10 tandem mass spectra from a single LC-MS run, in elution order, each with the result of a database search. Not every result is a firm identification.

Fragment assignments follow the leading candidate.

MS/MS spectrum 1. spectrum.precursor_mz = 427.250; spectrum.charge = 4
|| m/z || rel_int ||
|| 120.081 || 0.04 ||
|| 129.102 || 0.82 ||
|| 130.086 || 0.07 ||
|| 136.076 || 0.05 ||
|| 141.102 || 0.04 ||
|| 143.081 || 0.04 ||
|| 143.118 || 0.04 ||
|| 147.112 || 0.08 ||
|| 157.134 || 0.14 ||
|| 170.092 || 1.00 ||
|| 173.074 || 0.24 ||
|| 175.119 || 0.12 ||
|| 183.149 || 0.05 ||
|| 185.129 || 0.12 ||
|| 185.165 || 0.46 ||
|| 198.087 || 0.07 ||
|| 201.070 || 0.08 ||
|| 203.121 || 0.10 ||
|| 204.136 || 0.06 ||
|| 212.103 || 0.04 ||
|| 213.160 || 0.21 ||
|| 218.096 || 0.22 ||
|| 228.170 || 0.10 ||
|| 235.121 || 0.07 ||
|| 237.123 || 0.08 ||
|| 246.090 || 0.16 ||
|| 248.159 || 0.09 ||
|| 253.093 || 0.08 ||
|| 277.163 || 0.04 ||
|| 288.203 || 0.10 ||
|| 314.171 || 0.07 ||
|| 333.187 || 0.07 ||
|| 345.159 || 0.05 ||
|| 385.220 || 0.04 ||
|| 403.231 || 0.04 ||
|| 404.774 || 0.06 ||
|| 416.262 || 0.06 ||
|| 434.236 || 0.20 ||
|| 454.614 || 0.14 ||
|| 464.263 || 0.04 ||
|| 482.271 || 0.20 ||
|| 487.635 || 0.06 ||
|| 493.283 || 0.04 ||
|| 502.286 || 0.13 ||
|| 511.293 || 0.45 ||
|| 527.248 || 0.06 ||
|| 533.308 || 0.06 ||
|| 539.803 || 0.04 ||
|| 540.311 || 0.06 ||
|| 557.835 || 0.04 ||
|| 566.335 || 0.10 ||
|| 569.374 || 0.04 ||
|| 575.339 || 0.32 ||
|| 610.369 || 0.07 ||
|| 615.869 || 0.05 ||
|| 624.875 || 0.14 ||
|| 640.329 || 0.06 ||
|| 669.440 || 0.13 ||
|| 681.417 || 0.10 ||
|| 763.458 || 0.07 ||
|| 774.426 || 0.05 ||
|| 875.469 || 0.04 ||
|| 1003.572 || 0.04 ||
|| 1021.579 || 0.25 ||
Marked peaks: [(147.11, "y1 +K"), (248.16, "y2 +T"), (385.22, "y3 +H"), (482.27, "y4 +P"), (610.37, "y5 +K"), (1021.58, "y9"), (511.29, "y9^2+"), (575.34, "y10^2+ +K"), (624.88, "y11^2+ +V"), (681.42, "y12^2+ +L"), (454.61, "y12^3+"), (487.64, "y13^3+ +V"), (246.09, "b2 +(cam)-GM"), (345.16, "b3 +V"), (129.10, "y1-H2O"), (130.09, "y1-NH3"), (464.26, "y4-H2O"), (1003.57, "y9-H2O"), (502.29, "y9-H2O^2+"), (566.34, "y10-H2O^2+"), (615.87, "y11-H2O^2+"), (539.80, "b10-H2O^2+"), (218.10, "a2"), (540.31, "PNSIK internal")]
Candidate peptides: {"(cam)-GMVLVKPNSIKPHTK": "65%", "GM(cam)VLVKPNSIKPHTK": "5%"}
Measured neutral mass: 1704.971 Da

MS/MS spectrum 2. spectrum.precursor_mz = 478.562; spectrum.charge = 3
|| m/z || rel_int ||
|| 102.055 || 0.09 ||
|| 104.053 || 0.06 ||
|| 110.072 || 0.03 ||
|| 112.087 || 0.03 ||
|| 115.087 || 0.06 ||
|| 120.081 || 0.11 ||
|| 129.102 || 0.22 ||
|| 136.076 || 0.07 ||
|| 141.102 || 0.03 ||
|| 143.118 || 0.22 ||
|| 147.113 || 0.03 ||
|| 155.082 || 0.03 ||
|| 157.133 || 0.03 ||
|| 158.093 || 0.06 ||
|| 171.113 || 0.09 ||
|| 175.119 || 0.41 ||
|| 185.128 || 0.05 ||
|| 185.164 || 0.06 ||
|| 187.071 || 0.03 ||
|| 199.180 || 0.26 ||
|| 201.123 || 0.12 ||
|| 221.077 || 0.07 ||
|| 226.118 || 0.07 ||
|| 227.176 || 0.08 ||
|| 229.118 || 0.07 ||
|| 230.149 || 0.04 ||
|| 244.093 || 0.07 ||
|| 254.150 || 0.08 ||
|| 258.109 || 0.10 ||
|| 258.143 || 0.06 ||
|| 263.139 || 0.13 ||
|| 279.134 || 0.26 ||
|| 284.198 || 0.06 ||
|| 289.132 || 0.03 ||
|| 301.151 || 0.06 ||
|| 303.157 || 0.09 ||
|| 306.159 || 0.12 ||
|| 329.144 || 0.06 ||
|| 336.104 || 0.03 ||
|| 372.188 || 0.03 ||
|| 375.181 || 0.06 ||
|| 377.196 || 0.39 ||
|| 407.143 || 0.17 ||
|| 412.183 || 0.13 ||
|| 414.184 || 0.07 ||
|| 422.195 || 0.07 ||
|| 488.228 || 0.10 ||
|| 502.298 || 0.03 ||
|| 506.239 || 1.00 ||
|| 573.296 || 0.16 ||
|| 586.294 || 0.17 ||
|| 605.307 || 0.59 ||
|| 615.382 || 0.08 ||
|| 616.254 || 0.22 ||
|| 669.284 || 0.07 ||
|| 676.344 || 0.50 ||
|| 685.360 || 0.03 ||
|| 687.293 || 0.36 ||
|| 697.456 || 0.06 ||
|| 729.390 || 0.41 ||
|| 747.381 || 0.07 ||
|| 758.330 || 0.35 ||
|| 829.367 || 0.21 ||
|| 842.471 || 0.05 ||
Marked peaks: [(175.12, "y1 +R"), (306.16, "y2 +M"), (377.20, "y3 +A"), (506.24, "y4 +E"), (605.31, "y5 +V"), (303.16, "y5^2+"), (676.34, "y6 +A"), (747.38, "y7 +A"), (301.15, "b2 +KD(cam)"), (616.25, "b5 +EAD"), (687.29, "b6 +A"), (758.33, "b7 +A"), (829.37, "b8 +A"), (158.09, "y1-NH3"), (289.13, "y2-NH3"), (488.23, "y4-H2O"), (412.18, "b3-H2O"), (669.28, "b6-H2O"), (143.12, "AV-CO internal"), (171.11, "AV internal"), (187.07, "AD internal"), (201.12, "VE-CO internal"), (229.12, "VE internal"), (258.11, "ADA internal"), (329.14, "ADAA internal"), (102.06, "E immonium"), (104.05, "M immonium"), (112.09, "R-NH3 immonium")]
Candidate peptides: {"KD(cam)EADAAAVEAMR": "40%", "KDE(cam)ADAAAVEAMR": "15%", "(cam)-KDEADAAAVEAMR": "15%"}
Measured neutral mass: 1432.664 Da

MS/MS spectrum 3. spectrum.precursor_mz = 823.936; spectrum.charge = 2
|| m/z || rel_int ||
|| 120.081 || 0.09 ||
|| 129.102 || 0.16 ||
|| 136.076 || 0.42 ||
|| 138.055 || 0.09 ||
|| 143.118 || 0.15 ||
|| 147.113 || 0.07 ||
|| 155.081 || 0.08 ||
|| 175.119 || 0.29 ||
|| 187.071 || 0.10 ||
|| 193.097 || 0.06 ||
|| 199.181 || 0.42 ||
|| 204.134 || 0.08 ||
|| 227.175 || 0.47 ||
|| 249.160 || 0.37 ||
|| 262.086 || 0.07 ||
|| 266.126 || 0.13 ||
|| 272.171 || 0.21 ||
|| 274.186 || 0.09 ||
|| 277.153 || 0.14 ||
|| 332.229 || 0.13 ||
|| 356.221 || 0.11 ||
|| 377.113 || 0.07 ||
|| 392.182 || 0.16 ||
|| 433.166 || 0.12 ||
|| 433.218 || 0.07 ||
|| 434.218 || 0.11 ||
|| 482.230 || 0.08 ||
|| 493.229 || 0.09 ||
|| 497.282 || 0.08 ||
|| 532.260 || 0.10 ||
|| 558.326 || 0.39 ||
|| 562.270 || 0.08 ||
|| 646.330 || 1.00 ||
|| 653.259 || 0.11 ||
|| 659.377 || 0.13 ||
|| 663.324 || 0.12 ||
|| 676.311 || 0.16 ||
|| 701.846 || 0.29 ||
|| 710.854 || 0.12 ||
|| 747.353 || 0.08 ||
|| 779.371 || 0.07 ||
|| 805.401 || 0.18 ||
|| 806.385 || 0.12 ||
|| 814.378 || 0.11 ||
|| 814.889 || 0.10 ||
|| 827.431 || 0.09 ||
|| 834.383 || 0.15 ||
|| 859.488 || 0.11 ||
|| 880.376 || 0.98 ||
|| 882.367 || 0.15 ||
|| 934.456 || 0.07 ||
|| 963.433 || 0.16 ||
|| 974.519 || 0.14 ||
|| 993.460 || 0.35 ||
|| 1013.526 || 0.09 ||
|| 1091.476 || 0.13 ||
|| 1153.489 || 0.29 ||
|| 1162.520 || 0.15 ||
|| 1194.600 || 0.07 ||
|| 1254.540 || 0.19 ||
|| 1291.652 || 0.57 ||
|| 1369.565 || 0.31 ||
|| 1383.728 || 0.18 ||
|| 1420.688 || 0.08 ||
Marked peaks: [(147.11, "y1 +K"), (332.23, "y2 +K(cam)"), (558.33, "y4 +PE"), (659.38, "y5 +T"), (859.49, "y7 +SL"), (974.52, "y8 +D"), (1194.60, "y10 +GY"), (1291.65, "y11 +P"), (646.33, "y11^2+"), (1420.69, "y12 +E"), (710.85, "y12^2+"), (227.18, "b2 +LI"), (356.22, "b3 +E"), (129.10, "y1-H2O"), (701.85, "y12-H2O^2+"), (199.18, "a2"), (136.08, "Y immonium")]
Candidate peptides: {"LIEPGYDSLTPEK(cam)K": "75%"}
Measured neutral mass: 1645.857 Da

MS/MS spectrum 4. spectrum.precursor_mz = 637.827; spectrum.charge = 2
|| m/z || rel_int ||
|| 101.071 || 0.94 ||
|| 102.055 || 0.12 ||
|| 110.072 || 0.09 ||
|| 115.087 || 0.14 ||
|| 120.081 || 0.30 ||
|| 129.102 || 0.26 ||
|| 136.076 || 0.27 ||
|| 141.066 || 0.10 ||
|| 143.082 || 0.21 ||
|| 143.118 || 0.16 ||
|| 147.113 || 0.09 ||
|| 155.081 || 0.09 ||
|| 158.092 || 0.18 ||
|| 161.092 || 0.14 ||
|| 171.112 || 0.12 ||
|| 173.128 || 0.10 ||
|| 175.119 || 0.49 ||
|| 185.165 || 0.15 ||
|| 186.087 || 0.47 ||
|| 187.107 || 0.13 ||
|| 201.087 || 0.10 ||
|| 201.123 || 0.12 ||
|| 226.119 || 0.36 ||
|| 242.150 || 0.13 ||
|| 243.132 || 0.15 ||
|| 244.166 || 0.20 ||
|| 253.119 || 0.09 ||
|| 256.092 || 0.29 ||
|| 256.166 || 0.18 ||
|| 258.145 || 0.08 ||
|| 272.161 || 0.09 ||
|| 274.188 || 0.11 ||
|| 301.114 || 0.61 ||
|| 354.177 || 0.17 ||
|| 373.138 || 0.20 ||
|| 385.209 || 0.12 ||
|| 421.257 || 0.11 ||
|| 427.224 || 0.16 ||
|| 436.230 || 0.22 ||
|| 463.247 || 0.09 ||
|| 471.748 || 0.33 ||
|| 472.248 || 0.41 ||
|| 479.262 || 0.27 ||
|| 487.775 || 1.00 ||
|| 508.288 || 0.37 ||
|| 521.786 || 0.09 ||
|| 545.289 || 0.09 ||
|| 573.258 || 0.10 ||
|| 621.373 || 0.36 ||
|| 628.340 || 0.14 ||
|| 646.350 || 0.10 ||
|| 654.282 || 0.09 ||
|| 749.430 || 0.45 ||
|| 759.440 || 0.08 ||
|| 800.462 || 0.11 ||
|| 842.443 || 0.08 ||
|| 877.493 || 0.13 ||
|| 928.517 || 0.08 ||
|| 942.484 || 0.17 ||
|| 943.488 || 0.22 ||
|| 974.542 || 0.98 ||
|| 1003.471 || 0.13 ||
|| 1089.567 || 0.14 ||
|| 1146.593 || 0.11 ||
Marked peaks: [(175.12, "y1 +R"), (274.19, "y2 +V"), (421.26, "y3 +F"), (508.29, "y4 +S"), (621.37, "y5 +L"), (749.43, "y6 +Q"), (877.49, "y7 +Q"), (974.54, "y8 +P"), (487.78, "y8^2+"), (1089.57, "y9 +D"), (545.29, "y9^2+"), (1146.59, "y10 +G"), (186.09, "b2 +(cam)-AG"), (301.11, "b3 +D"), (654.28, "b6 +PQQ"), (479.26, "y8-NH3^2+"), (101.07, "a1"), (158.09, "a2"), (173.13, "LS-CO internal"), (201.12, "LS internal"), (226.12, "PQ internal"), (242.15, "QL internal"), (354.18, "PQQ internal"), (120.08, "F immonium")]
Candidate peptides: {"(cam)-AGDPQQLSFVR": "85%"}
Elemental formula: C55H87N17O18
Intensity explained: 57%
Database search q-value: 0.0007
Measured neutral mass: 1273.639 Da
Order taken from the database: none

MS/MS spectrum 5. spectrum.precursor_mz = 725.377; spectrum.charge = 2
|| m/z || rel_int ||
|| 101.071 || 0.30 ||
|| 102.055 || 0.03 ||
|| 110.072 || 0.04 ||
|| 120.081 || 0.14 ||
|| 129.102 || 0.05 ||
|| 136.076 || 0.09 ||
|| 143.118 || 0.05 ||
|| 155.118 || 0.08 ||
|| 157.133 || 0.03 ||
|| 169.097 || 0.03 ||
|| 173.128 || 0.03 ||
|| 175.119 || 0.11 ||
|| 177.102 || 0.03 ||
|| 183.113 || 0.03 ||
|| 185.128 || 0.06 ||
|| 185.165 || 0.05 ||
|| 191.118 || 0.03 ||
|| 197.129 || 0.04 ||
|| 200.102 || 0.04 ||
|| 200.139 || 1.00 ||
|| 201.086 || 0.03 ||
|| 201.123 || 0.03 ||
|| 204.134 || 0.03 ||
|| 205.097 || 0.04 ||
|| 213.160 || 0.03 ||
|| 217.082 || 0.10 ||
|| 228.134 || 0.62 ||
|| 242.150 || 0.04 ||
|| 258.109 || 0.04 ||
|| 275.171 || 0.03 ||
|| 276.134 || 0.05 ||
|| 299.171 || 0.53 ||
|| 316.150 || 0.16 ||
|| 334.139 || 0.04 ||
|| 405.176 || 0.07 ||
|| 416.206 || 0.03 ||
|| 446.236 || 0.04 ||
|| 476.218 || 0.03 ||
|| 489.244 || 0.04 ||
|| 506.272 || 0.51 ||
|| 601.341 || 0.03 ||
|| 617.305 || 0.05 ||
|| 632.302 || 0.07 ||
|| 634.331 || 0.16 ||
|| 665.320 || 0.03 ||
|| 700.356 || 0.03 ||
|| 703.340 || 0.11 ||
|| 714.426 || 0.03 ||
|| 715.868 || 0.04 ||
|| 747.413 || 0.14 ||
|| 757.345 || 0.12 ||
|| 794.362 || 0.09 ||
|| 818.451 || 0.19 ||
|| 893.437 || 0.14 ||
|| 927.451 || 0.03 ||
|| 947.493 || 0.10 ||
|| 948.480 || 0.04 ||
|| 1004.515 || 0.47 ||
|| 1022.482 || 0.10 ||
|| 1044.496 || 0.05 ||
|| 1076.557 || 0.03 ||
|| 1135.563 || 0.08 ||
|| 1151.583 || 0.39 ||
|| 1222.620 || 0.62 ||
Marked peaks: [(175.12, "y1 +R"), (506.27, "y4 +PSF"), (634.33, "y5 +Q"), (747.41, "y6 +L"), (818.45, "y7 +A"), (947.49, "y8 +E"), (1004.52, "y9 +G"), (1151.58, "y10 +F"), (1222.62, "y11 +A"), (228.13, "b2 +(cam)-AV"), (299.17, "b3 +A"), (446.24, "b4 +F"), (632.30, "b6 +GE"), (703.34, "b7 +A"), (489.24, "y4-NH3"), (617.31, "y5-NH3"), (927.45, "b9-NH3"), (101.07, "a1"), (200.14, "a2"), (157.13, "AL-CO internal"), (177.10, "FG-CO internal"), (185.13, "AL internal"), (201.09, "EA internal"), (205.10, "FG internal"), (242.15, "LQ internal"), (258.11, "GEA internal"), (276.13, "AFG internal"), (334.14, "FGE internal"), (405.18, "AFGE internal"), (102.06, "E immonium"), (120.08, "F immonium")]
Candidate peptides: {"(cam)-AVAFGEALQPSFR": "70%"}
Measured neutral mass: 1448.739 Da

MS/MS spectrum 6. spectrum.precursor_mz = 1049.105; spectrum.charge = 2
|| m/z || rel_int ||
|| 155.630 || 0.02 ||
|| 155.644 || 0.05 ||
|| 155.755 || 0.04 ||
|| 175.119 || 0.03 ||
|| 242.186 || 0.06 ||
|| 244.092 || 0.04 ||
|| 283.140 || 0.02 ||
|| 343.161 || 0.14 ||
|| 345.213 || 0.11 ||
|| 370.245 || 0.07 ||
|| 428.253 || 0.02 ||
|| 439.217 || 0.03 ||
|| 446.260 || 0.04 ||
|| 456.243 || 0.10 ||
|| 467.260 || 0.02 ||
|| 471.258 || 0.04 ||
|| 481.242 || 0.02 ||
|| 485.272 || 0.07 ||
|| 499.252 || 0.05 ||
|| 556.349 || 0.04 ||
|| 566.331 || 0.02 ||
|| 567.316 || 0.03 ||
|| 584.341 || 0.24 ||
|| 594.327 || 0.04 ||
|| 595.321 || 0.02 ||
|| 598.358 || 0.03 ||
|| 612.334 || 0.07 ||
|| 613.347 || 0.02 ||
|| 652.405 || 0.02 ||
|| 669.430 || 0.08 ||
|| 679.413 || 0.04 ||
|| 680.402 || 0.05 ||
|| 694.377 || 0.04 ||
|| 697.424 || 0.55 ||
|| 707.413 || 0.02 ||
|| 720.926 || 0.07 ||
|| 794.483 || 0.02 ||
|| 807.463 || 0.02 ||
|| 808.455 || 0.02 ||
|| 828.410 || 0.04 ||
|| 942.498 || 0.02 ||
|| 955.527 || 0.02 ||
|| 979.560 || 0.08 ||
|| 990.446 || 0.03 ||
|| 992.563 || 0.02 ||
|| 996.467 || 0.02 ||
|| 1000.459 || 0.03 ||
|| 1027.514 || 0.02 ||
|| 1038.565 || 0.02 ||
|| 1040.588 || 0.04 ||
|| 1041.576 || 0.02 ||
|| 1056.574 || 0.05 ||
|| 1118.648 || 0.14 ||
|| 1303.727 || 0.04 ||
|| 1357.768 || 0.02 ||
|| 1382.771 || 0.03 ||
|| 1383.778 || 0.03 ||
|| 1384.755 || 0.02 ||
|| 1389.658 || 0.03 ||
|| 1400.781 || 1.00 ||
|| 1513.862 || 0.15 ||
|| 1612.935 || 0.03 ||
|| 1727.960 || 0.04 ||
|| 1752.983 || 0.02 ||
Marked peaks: no ion series assigned
Candidate peptides: unidentified
Measured neutral mass: 2096.195 Da

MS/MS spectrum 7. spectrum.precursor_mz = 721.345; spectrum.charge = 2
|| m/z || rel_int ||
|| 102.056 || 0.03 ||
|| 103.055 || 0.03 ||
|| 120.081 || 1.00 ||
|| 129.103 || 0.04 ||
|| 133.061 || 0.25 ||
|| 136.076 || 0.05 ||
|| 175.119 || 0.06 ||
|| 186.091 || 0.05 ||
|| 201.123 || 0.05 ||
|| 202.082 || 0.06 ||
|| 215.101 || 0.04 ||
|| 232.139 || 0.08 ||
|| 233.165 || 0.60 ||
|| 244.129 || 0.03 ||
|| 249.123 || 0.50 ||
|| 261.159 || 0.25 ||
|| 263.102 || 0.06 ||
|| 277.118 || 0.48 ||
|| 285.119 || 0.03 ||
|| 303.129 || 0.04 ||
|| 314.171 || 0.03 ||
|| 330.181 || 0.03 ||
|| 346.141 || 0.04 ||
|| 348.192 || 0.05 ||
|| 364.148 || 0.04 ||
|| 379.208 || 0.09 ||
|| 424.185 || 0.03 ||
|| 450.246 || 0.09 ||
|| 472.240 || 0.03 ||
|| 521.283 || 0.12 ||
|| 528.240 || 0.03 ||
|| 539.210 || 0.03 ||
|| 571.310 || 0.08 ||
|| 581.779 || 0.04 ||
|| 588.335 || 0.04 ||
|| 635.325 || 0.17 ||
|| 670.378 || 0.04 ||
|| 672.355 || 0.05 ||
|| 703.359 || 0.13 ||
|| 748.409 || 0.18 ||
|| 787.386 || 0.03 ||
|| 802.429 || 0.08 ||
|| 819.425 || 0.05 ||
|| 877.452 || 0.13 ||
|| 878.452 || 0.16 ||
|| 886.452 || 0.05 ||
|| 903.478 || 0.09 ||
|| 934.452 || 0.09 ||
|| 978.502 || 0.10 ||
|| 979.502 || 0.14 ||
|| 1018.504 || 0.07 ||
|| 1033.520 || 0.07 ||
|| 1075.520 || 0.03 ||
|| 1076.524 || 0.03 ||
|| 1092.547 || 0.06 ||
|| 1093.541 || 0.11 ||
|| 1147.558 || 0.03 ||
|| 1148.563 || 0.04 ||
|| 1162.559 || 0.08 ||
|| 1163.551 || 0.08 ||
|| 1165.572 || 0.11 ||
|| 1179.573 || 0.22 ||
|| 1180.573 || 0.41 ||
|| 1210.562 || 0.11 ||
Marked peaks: no ion series assigned
Candidate peptides: none found
Measured neutral mass: 1440.675 Da

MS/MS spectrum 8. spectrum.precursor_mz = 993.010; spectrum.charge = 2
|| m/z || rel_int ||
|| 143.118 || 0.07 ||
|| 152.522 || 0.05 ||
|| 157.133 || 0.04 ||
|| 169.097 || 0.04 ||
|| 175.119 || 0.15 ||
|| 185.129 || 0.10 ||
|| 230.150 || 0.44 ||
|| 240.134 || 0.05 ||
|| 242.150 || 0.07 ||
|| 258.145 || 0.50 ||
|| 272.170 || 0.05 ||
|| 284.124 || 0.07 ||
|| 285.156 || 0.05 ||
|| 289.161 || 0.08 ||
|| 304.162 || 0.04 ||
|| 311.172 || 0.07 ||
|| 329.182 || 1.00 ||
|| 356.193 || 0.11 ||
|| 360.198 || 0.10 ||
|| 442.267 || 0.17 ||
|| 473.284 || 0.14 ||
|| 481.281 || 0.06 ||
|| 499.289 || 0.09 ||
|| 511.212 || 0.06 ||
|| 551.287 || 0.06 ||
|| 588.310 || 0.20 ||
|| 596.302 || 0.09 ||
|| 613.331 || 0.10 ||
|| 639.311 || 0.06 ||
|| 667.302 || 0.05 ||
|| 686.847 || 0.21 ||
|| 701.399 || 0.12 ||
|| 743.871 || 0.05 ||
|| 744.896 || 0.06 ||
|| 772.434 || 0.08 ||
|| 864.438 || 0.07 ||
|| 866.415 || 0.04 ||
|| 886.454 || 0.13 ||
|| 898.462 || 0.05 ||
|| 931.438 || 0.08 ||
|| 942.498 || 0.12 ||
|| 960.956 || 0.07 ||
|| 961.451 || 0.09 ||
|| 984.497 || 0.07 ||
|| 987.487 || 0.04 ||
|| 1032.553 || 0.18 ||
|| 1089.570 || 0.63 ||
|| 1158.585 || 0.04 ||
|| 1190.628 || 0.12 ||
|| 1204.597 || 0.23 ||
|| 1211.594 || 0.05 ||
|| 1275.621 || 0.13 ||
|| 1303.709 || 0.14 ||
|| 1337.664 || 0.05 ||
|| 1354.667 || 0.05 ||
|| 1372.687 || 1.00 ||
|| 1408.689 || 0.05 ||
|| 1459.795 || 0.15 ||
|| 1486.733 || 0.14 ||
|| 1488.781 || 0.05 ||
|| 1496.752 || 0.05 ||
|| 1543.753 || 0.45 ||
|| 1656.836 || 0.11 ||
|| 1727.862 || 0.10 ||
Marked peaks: [(175.12, "y1 +R"), (289.16, "y2 +N"), (360.20, "y3 +A"), (473.28, "y4 +I"), (588.31, "y5 +D"), (701.40, "y6 +I"), (772.43, "y7 +A"), (1032.55, "y9 +PY"), (1089.57, "y10 +G"), (1204.60, "y11 +D"), (1275.62, "y12 +A"), (1372.69, "y13 +P"), (686.85, "y13^2+"), (1486.73, "y14 +N"), (743.87, "y14^2+"), (1543.75, "y15 +G"), (1656.84, "y16 +I"), (1727.86, "y17 +A"), (864.44, "y17^2+"), (258.15, "b2 +(cam)-SI"), (329.18, "b3 +A"), (442.27, "b4 +I"), (499.29, "b5 +G"), (613.33, "b6 +N"), (1354.67, "y13-H2O"), (240.13, "b2-H2O"), (311.17, "b3-H2O"), (481.28, "b5-H2O"), (596.30, "b6-NH3"), (230.15, "a2"), (984.50, "parent-NH3^2+"), (157.13, "IA-CO internal"), (169.10, "PA internal"), (185.13, "IA internal"), (242.15, "AIG internal"), (284.12, "PAD internal"), (285.16, "IGN internal"), (356.19, "AIGN internal")]
Candidate peptides: {"(cam)-SIAIGNPADGPYAIDIANR": "50%"}
Measured neutral mass: 1984.005 Da

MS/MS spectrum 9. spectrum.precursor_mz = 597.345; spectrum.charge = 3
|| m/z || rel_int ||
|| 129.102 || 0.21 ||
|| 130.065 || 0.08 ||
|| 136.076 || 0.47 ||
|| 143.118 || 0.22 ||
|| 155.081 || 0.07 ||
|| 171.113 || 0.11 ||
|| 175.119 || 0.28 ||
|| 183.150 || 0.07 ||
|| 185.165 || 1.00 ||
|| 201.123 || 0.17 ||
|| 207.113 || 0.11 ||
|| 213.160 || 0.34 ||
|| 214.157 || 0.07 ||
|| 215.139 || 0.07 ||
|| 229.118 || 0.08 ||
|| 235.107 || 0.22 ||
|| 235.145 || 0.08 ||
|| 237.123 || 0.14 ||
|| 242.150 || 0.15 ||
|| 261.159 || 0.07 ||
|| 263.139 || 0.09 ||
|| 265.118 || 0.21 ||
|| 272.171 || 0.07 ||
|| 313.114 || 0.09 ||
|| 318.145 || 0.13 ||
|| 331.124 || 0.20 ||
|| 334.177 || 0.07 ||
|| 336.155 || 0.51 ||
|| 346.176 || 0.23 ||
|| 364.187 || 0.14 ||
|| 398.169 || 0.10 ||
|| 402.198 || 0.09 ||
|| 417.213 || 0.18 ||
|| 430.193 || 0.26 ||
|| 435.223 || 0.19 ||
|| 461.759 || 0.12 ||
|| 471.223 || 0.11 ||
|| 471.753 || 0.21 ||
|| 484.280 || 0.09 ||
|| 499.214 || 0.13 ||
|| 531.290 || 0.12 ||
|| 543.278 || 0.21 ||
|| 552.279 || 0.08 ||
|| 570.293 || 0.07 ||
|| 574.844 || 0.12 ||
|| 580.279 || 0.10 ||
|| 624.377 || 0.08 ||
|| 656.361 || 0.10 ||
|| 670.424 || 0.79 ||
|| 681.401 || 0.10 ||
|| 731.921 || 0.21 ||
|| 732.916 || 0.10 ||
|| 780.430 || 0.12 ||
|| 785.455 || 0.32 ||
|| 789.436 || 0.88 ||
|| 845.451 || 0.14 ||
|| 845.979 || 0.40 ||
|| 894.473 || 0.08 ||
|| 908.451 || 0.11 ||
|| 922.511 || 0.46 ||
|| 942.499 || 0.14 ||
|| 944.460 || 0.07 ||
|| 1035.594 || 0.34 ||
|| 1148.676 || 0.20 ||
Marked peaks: no ion series assigned
Candidate peptides: not identified
Measured neutral mass: 1789.013 Da

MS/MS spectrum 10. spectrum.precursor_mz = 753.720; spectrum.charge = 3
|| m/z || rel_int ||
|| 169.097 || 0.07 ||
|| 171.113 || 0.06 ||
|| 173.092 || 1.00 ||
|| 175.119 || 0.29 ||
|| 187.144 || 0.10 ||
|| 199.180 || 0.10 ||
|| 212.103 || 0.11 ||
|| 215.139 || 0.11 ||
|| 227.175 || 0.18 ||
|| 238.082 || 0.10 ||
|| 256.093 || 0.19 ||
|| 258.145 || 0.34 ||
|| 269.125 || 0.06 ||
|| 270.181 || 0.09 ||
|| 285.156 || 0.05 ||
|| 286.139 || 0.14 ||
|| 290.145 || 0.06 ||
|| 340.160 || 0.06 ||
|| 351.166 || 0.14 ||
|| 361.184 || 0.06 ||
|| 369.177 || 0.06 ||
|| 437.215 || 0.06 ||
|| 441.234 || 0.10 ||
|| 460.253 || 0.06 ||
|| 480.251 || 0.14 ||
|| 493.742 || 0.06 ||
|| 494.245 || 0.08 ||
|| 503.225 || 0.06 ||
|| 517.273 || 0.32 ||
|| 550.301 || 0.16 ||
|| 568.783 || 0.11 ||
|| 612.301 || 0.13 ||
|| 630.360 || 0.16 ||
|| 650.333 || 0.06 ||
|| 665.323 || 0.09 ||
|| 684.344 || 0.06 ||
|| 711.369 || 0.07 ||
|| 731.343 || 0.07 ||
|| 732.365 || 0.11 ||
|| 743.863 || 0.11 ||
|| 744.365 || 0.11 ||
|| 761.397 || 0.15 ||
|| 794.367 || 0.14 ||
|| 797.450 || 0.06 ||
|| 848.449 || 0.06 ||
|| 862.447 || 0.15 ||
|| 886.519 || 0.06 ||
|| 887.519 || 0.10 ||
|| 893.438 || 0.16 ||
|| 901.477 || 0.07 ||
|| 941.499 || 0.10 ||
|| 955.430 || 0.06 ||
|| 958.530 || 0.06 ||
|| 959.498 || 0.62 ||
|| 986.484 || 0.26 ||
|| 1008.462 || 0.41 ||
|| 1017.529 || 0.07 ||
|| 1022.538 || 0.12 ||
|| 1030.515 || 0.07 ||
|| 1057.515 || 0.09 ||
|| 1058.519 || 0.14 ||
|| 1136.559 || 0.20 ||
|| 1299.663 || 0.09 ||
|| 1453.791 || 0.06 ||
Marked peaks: [(175.12, "y1 +R"), (290.15, "y2 +D"), (361.18, "y3 +A"), (460.25, "y4 +V"), (517.27, "y5 +G"), (630.36, "y6 +L"), (761.40, "y7 +M"), (862.45, "y8 +T"), (959.50, "y9 +P"), (480.25, "y9^2+"), (1030.52, "y10 +A"), (270.18, "b3 +VGL"), (684.34, "b7"), (797.45, "b8 +I"), (1017.53, "b10 +YG"), (1299.66, "b13 +PNA"), (744.37, "y7-NH3"), (941.50, "y9-H2O"), (986.48, "y19-NH3^2+"), (269.13, "GPN internal"), (286.14, "VAD internal"), (340.16, "GPNA internal")]
Candidate peptides: {"VGLLDADIYGPNAPTMLGVADR at M+1": "98%"}
Elemental formula: C99H160N26O32S
Intensity explained: 36%
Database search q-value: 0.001
Measured neutral mass: 2258.138 Da (M+1 peak)
Order taken from the database: V1-L3, L4-D7, Y9-G10, P11-N12

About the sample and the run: Proteins were proteolysed with trypsin. Tandem mass spectra were obtained on Q Exactive by means of HCD fragmentation.